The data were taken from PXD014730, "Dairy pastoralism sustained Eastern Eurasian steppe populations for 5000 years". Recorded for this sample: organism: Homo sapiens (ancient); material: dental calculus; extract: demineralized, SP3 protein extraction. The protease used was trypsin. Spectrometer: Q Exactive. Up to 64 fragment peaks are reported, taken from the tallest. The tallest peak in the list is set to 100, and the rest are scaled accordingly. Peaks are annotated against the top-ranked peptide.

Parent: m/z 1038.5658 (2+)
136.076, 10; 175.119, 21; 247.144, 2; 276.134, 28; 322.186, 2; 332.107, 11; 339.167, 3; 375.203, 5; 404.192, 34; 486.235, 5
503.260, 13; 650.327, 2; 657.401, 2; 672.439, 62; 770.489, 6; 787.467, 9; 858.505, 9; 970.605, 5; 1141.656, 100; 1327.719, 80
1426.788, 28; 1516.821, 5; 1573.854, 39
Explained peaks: 175.12 [y1], 672.44 [y6], 787.47 [y7], 858.51 [y8], 1141.66 [y11], 1327.72 [y13], 1426.79 [y14], 1573.85 [y15], 276.13 [b2], 404.19 [b3], 503.26 [b4], 650.33 [b5], 486.24 [b4-17], 247.14 [int. VF], 375.20 [int. QVF]
Match: FQQVFVGEPSVADTVAILR (confidence 99%)
Modified residues: none
Chemical formula: C95H150N24O28
Mass error: +5.7 ppm
Intensity explained: 91%
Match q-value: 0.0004
Order taken from the database: F1-Q2, G7-E8, P9-V11, T14-L18
Another precursor seems to contribute: TDDVAGDGTTTATVLAQALVR (2+, m/z 1038.04): 332.11 [b3], 657.40 [y6], 770.49 [y7], 970.61 [y9], 1516.82 [y15]